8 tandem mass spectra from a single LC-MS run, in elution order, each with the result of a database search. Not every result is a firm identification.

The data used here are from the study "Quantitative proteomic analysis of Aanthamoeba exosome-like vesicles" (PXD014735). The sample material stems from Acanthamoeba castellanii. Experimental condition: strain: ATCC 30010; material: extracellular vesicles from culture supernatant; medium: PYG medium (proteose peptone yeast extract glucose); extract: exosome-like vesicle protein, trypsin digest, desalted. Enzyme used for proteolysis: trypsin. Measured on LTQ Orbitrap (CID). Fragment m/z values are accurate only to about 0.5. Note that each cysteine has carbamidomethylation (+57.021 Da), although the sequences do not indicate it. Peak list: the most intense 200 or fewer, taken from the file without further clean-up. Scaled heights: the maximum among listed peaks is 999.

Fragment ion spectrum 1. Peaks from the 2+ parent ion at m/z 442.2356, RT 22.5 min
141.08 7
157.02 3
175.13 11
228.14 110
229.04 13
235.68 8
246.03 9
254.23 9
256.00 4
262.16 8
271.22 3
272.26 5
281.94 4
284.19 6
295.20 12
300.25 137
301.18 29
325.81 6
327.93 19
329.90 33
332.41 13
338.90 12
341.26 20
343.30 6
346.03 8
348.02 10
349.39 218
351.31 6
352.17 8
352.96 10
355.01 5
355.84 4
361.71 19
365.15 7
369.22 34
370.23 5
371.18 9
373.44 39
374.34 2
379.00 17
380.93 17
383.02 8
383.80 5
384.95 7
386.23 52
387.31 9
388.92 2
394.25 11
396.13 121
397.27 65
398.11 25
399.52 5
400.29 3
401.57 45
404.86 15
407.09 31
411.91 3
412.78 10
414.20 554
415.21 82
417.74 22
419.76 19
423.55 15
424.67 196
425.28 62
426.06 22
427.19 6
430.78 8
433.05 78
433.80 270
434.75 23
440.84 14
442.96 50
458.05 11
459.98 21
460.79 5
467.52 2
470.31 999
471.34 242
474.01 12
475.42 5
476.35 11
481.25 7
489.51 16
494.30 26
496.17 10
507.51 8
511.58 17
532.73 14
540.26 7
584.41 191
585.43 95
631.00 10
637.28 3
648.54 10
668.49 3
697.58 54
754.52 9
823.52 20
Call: ADLNPPTR
Posterior probability: 99%
Explained peaks: 300.25 b3, 349.39 y6^2, 373.44 y3, 374.34 y3 isotope, 386.23 a4, 396.13 b4-18, 407.09 y7^2, 414.20 b4, 415.21 b4 isotope, 470.31 y4, 471.34 y4 isotope, 494.30 b5-17, 584.41 y5, 585.43 y5 isotope, 697.58 y6

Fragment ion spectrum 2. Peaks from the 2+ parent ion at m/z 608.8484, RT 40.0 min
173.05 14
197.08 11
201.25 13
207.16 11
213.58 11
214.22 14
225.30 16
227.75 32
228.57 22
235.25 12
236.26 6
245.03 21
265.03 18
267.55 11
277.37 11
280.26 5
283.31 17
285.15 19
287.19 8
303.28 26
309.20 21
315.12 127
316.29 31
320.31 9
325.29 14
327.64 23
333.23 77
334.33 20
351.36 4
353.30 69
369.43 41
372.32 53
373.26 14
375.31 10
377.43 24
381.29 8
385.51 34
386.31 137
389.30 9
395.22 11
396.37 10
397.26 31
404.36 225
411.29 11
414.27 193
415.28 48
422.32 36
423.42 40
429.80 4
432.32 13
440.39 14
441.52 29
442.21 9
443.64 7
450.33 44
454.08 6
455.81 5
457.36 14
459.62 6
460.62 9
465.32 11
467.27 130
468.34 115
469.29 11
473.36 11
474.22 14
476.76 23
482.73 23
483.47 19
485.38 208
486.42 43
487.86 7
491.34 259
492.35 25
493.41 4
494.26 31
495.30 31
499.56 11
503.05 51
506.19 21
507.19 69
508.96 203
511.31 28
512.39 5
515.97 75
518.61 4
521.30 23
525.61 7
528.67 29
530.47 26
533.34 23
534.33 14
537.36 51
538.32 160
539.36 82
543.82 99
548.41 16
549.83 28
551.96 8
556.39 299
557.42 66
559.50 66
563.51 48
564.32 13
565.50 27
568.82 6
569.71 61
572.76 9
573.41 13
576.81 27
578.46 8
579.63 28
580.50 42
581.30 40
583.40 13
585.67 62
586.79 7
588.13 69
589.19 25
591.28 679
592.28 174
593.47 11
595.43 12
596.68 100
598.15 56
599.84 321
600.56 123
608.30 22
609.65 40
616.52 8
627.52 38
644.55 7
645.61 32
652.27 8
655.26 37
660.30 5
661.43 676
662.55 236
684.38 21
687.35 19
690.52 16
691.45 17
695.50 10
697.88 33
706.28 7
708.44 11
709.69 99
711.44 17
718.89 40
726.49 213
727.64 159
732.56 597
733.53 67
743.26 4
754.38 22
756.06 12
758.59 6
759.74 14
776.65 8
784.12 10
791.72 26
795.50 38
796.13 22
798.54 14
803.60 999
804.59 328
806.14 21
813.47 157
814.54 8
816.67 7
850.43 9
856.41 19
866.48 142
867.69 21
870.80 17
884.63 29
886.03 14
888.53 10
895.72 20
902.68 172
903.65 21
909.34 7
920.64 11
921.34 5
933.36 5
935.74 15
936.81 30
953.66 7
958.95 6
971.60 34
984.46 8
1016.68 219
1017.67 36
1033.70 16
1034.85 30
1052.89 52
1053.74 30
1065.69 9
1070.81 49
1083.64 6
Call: SLNVAAGLSASVK
Posterior probability: 99%
Explained peaks: 315.12 b3, 333.23 y3, 386.31 a4 or y4-18, 397.26 b4-17, 404.36 y4, 414.27 b4, 415.28 b4 isotope, 467.27 b5-18, 485.38 b5, 486.42 b5 isotope, 491.34 y5, 492.35 y5 isotope, 508.96 y11^2, 538.32 b6-18, 556.39 b6, 557.42 b6 isotope, 599.84 precursor-18^2, 661.43 y7, 662.55 y7 isotope, 726.49 b8, 732.56 y8, 733.53 y8 isotope, 795.50 b9-18, 803.60 y9, 804.59 y9 isotope, 813.47 b9, 814.54 b9 isotope, 866.48 b10-18, 902.68 y10, 903.65 y10 isotope, 971.60 b11, 1016.68 y11, 1017.67 y11 isotope

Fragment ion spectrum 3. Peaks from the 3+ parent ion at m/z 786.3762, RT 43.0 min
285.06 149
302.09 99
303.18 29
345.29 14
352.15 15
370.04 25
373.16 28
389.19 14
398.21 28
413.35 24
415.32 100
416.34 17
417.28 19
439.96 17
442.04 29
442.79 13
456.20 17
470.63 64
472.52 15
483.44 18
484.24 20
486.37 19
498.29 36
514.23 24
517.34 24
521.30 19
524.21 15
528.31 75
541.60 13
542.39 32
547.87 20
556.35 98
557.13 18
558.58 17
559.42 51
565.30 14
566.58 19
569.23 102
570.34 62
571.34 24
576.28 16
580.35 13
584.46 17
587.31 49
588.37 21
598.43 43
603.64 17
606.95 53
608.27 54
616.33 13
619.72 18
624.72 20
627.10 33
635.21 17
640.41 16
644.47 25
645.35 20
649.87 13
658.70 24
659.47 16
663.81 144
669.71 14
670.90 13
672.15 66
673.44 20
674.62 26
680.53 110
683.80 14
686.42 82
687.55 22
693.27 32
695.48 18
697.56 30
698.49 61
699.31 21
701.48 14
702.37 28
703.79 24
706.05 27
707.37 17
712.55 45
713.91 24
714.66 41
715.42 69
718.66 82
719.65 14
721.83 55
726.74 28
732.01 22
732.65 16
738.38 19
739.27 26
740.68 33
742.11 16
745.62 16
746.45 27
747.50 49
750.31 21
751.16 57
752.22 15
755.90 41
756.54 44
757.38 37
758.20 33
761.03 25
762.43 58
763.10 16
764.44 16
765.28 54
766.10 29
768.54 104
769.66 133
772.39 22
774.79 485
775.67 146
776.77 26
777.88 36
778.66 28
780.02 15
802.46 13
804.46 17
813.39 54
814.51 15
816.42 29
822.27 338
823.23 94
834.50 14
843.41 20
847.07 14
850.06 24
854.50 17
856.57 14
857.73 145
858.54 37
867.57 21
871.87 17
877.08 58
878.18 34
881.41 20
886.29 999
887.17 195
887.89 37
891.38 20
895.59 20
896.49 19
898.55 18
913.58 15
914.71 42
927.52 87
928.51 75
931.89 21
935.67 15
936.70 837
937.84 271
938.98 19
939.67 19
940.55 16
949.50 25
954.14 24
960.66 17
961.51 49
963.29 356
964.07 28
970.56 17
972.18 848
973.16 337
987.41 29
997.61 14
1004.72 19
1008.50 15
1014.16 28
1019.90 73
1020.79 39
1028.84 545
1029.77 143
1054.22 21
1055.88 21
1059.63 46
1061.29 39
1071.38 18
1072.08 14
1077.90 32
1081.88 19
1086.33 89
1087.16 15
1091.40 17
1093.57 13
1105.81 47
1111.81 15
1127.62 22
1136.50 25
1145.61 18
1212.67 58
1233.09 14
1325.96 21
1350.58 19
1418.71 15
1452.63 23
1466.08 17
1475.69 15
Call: WDIATGASETLTGNGHSNQIQ[+0.9840]R
Posterior probability: 40%
Other possibilities: WDIATGASETLTGNGHSN[+0.9840]QIQR (25%); WDIATGASETLTGNGHSNQ[+0.9840]IQR (15%); WDIATGASETLTGN[+0.9840]GHSNQIQR (10%)
The site of the modification is ambiguous.
Explained peaks for the leading candidate: 302.09 b2, 415.32 b3, 416.34 b3 isotope, 556.35 y10^2, 569.23 b5-18, 587.31 b5, 588.37 b5 isotope, 663.81 y12^2, 686.42 y20^3, 715.42 b7, 746.45 y6, 769.66 y14-18^2, 822.27 y15^2, 857.73 y16^2, 886.29 y17^2, 927.52 y18-18^2, 936.70 y18^2, 972.18 y19^2, 1028.84 y20^2, 1086.33 y21^2, 1212.67 y11

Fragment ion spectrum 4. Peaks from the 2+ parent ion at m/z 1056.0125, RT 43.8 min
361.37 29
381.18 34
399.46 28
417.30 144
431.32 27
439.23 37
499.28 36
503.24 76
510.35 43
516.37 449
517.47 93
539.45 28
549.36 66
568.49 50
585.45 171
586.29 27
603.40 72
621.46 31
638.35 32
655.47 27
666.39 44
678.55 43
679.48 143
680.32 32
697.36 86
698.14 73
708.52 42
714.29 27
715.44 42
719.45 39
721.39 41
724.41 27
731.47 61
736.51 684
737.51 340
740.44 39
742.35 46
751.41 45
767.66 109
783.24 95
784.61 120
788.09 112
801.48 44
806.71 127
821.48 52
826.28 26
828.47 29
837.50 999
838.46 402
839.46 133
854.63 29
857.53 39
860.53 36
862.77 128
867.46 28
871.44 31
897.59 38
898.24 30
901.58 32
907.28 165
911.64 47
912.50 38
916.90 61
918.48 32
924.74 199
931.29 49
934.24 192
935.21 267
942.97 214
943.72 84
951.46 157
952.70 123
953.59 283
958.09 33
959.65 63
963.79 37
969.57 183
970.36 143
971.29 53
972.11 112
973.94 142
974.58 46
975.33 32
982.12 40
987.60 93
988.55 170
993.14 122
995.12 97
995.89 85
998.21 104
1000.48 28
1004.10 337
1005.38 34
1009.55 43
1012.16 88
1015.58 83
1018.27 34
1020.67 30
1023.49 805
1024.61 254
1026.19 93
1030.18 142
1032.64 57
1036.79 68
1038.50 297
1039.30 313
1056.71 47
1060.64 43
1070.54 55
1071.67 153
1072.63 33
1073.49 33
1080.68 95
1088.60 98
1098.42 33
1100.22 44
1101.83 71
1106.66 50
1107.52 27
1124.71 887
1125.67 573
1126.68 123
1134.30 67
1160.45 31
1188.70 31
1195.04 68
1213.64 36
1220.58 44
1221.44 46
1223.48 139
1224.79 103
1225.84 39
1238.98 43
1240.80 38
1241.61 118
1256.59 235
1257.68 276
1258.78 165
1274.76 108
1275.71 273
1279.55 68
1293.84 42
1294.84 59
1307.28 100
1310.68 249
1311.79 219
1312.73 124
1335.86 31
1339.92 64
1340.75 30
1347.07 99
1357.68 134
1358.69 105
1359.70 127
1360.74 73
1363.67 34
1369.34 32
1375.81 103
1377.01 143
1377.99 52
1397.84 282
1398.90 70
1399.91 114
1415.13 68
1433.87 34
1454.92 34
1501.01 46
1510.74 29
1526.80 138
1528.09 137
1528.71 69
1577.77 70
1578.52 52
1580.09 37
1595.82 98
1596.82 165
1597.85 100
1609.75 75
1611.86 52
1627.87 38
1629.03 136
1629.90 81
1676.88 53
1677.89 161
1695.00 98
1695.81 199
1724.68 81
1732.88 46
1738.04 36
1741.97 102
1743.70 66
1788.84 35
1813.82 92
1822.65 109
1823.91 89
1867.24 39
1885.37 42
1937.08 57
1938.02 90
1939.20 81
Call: NIAANTESSVTWTGYVQNR
Posterior probability: 99%
Explained peaks: 417.30 y3, 516.37 y4, 517.47 y4 isotope, 568.49 b6-17, 585.45 b6, 586.29 b6 isotope, 679.48 y5, 680.32 y5 isotope, 697.36 b7-17, 714.29 b7, 719.45 y6-17, 736.51 y6, 737.51 y6 isotope, 801.48 b8, 837.50 y7, 838.46 y7 isotope, 907.28 y16^2, 969.57 b10-18, 987.60 b10, 1023.49 y8, 1024.61 y8 isotope, 1070.54 b11-18, 1088.60 b11, 1106.66 y9-18, 1124.71 y9, 1125.67 y9 isotope, 1256.59 b12-18, 1257.68 b12-17, 1258.78 b12-17 isotope, 1274.76 b12, 1310.68 y11, 1311.79 y11 isotope, 1357.68 b13-18, 1375.81 b13, 1397.84 y12, 1398.90 y12 isotope, 1526.80 y13, 1577.77 b15-18, 1595.82 b15, 1609.75 y14-18, 1627.87 y14, 1676.88 b16-18, 1677.89 b16-17, 1695.00 b16, 1741.97 y15, 1937.08 b18

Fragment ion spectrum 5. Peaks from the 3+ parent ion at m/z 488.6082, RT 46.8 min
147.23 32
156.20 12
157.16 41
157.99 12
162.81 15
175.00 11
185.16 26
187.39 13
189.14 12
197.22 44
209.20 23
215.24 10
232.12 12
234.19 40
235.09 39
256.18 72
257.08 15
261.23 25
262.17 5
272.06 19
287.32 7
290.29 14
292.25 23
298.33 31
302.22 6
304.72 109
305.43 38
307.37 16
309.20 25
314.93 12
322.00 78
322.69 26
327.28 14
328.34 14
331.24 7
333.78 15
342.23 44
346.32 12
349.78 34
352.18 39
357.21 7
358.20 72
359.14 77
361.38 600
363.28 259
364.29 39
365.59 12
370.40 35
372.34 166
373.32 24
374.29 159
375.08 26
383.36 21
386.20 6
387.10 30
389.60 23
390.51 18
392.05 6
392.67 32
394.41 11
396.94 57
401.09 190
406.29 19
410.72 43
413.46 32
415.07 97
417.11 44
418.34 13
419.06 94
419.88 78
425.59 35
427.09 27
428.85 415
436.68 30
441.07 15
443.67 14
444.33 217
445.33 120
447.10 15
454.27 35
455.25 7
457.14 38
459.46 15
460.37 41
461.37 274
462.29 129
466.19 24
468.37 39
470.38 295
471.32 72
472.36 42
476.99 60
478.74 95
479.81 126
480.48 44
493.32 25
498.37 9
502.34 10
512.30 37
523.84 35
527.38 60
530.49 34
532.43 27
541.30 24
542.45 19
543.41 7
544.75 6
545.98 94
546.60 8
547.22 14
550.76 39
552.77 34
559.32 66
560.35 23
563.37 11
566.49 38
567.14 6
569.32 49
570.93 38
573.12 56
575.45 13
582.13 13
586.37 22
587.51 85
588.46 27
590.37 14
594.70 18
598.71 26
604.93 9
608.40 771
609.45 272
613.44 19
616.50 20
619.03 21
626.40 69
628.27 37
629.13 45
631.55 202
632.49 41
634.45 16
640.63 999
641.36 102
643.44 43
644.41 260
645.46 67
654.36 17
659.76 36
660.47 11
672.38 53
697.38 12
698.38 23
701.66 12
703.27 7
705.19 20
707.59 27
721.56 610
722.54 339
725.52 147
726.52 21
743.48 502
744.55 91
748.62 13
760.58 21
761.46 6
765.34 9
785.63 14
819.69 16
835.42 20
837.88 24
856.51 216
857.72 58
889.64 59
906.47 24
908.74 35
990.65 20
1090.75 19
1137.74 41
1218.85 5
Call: AIAATDTVLFSGAVK
Posterior probability: 99%
Explained peaks: 147.23 y1, 185.16 b2, 256.18 b3, 304.72 y6^2, 361.38 y7^2, 363.28 b8-18^2, 372.34 b8^2, 374.29 y4, 428.85 b9^2, 444.33 y5-17, 461.37 y5, 545.98 b11^2, 608.40 y6, 609.45 y6 isotope, 626.40 b7-18, 631.55 y13-18^2, 640.63 y13^2, 644.41 b7, 645.46 b7 isotope, 721.56 y7, 722.54 y7 isotope, 725.52 b8-18, 726.52 b8-18 isotope, 743.48 b8, 744.55 b8 isotope, 856.51 b9, 1137.74 y11

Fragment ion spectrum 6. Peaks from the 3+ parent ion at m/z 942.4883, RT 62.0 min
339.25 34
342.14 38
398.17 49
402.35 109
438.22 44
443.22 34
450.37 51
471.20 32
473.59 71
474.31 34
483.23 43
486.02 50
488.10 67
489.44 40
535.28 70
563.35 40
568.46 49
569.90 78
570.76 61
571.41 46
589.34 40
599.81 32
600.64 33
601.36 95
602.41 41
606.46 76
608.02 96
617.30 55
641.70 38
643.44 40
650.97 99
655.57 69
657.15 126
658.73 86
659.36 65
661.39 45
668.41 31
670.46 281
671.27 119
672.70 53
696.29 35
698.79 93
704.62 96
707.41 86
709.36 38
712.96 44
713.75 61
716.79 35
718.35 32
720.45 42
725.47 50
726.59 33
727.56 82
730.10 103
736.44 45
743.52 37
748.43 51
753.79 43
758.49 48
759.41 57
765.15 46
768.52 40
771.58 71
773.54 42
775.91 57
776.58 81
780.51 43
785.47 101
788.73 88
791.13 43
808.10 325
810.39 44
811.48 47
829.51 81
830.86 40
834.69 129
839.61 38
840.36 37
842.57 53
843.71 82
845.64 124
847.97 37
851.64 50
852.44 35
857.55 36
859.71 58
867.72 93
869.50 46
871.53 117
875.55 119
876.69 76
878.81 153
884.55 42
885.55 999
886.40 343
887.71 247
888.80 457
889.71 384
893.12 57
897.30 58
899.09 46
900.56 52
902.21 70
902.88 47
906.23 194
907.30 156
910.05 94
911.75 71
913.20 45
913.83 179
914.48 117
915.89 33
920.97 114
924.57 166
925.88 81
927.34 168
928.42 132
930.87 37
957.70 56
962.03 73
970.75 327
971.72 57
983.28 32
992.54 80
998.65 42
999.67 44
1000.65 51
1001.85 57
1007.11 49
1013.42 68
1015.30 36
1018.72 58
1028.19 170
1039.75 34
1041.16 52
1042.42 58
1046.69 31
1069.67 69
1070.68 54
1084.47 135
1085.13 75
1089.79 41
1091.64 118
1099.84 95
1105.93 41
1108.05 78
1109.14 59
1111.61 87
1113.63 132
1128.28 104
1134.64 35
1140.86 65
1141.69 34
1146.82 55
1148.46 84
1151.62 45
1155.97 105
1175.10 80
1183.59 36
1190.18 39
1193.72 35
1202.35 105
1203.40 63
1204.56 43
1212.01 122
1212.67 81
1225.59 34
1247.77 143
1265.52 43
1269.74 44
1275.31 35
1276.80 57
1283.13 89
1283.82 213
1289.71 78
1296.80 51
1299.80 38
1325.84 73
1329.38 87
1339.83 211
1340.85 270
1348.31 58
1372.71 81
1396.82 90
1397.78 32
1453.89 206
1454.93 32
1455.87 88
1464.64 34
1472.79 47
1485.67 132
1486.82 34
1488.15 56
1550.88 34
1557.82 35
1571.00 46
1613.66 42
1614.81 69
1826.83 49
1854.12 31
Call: KAACAVGIAGAVAACGGPEDIPCILAALK selected as M+1
Posterior probability: 99%
Explained peaks: 402.35 y4, 601.36 b6, 602.41 b6 isotope, 670.46 y12^2, 727.56 y14^2, 788.73 y7, 842.57 b9, 871.53 a10, 878.81 y17^2, 885.55 y8, 886.40 y8 isotope, 913.83 b20^2, 970.75 b21^2 or b11, 998.65 y9, 1069.67 b12, 1070.68 b12 isotope, 1084.47 y22^2, 1113.63 y10, 1155.97 b24^2, 1247.77 b26^2, 1283.13 b27^2, 1339.83 y12 or b28^2, 1396.82 y13, 1397.78 y13 isotope, 1453.89 y14, 1454.93 y14 isotope, 1485.67 b17, 1486.82 b17 isotope, 1826.83 b20

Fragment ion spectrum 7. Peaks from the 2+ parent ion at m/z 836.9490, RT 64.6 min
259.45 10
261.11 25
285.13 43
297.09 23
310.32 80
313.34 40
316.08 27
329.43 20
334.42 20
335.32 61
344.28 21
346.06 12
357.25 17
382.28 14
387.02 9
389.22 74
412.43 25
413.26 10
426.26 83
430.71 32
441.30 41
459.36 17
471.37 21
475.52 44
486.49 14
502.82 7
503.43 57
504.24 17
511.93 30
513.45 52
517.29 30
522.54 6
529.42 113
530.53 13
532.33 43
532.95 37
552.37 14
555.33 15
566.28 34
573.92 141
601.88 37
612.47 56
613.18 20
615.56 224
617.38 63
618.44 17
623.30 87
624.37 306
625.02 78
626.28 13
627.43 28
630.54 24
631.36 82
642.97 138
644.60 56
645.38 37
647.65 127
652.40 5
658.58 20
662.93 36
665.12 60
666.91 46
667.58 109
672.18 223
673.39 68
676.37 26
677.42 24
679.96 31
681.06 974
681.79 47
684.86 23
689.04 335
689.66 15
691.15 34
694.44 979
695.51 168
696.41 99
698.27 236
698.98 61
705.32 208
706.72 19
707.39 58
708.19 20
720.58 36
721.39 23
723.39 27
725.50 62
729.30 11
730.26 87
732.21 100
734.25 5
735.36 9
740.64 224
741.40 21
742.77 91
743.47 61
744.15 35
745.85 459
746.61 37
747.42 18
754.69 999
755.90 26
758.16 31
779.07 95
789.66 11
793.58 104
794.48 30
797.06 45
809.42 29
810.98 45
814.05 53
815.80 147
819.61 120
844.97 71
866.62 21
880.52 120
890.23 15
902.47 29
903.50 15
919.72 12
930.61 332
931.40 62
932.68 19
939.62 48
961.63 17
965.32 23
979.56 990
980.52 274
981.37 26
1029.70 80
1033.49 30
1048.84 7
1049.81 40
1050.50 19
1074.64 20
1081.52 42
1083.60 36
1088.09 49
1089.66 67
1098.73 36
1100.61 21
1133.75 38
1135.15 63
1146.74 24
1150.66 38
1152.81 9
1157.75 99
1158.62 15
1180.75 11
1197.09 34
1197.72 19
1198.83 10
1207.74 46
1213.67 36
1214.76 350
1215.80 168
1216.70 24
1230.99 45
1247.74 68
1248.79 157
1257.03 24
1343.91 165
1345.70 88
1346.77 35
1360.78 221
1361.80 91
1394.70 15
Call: ITIMGGAVHVPGNLFF
Posterior probability: 99%
Explained peaks: 310.32 b3-18, 313.34 y2, 426.26 y3, 441.30 b4-18, 624.37 b13^2, 676.37 y6-18, 681.06 b14^2, 694.44 y6, 695.51 y6 isotope, 725.50 b8-18, 730.26 y14^2, 743.47 b8, 754.69 b15^2, 793.58 y7, 794.48 y7 isotope, 880.52 b9, 930.61 y8, 979.56 b10, 980.52 b10 isotope, 1029.70 y9, 1083.60 y10-17, 1100.61 y10, 1133.75 b12, 1157.75 y11, 1158.62 y11 isotope, 1214.76 y12, 1215.80 y12 isotope, 1247.74 b13, 1345.70 y13, 1346.77 y13 isotope, 1360.78 b14, 1361.80 b14 isotope

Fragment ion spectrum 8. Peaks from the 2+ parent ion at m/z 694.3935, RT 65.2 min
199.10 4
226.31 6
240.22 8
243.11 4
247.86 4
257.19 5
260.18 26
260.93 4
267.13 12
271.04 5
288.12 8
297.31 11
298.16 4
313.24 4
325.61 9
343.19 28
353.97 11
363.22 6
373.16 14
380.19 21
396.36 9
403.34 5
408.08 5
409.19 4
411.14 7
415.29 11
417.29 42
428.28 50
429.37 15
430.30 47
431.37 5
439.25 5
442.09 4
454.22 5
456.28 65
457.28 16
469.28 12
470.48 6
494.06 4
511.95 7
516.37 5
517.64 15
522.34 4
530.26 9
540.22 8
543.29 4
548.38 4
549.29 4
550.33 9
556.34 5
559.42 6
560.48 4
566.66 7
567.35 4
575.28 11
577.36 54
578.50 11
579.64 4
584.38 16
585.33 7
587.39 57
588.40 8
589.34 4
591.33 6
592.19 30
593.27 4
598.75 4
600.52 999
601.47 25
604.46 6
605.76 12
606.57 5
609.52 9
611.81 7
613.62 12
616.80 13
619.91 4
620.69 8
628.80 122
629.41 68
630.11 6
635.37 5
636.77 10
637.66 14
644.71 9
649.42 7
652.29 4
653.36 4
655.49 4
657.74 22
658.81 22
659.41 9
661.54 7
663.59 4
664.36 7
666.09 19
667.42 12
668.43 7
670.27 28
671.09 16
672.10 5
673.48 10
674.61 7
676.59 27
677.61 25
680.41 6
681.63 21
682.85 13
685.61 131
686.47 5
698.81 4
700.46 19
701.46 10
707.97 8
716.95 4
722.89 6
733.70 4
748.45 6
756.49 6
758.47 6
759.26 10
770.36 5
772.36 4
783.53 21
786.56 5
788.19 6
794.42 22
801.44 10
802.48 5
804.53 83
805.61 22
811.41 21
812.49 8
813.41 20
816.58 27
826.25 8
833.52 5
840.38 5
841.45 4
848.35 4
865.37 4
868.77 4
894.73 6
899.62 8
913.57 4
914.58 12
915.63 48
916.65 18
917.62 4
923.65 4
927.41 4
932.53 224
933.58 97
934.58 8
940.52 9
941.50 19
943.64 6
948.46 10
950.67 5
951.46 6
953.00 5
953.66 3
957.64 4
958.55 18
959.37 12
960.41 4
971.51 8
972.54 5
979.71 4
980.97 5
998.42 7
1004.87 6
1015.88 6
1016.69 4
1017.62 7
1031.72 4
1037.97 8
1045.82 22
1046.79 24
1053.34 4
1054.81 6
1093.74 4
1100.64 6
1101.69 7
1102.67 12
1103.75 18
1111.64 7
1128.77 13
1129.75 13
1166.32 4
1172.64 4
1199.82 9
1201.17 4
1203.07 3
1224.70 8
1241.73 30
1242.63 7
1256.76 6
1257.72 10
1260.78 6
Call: MGPGIQNLFGLLK
Posterior probability: 99%
Explained peaks: 260.18 y2, 343.19 b4, 428.28 a5, 430.30 y4, 431.37 y4 isotope, 456.28 b5, 457.28 b5 isotope, 577.36 y5, 578.50 y5 isotope, 600.52 y11^2, 628.80 y12^2, 670.27 a7, 685.61 precursor-18^2, 783.53 a8, 794.42 b8-17, 804.53 y7, 805.61 y7 isotope, 811.41 b8, 812.49 b8 isotope, 915.63 y8-17, 916.65 y8-17 isotope, 932.53 y8, 933.58 y8 isotope, 1241.73 b12, 1242.63 b12 isotope